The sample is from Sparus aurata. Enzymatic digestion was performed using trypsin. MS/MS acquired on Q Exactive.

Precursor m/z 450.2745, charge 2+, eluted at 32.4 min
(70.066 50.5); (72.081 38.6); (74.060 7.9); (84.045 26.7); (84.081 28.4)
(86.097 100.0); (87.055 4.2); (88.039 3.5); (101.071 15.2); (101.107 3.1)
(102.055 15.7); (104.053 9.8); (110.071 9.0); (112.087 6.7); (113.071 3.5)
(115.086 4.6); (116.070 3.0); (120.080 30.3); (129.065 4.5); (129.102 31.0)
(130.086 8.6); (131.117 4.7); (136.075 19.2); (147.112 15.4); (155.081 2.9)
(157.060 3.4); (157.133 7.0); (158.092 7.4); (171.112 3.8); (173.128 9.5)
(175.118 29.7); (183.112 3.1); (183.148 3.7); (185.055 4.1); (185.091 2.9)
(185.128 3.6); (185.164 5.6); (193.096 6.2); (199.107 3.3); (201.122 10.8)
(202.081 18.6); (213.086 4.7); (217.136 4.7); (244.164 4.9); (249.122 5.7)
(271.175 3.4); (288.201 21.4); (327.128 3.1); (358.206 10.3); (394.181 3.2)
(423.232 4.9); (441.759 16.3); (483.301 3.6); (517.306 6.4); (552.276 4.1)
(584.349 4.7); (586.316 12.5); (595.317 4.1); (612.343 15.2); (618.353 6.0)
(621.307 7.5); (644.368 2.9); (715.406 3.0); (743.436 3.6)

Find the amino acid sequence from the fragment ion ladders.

Charge 2+ and m/z 450.2745 put the neutral mass of the precursor at 898.534 Da.

In the y series, reading runs from the C-terminus and begins at water plus a proton (19.018):
y1 175.118: +156.100 = R
y2 288.201: +113.083 = L/I
y(n) 644.368: +356.167 = a gap (residues unknown)
y(n) 743.436: +99.068 = V
From the last y ion to the intact peptide (MH+): 156.11 = R

b ladder as read from the N-terminus, with a proton (1.007) as the base:
b(n) 483.301: +482.294 = a gap (residues unknown)
b(n) 612.343: +129.042 = E
Last b ion to whole peptide (MH+, less water): 269.19 = possibly L/I + R (order not shown)

b 483.301 plus y 644.368 differs from the neutral mass plus two protons by 227.12 = possibly A + R, or L/I + N, or Q + V (order not shown)

From these steps alone: RV[227.12 Da]ELR. Each L may be isoleucine.

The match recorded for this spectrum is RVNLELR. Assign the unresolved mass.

- NL: calculated 227.127, observed 227.12
Its calculated mass is 898.535 Da, and the precursor gives 898.534.

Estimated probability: 99%
Ion assignments:
175.118	y1
288.201	y2
644.368	y5
743.436	y6
483.301	b4
612.343	b5
158.092	y1-17
271.175	y2-17
595.317	b5-17
584.349	a5
441.759	prec-17(2+)
72.081	imm. V
84.045	imm. E-18
86.097	imm. L/I
87.055	imm. N
102.055	imm. E
112.087	imm. R-17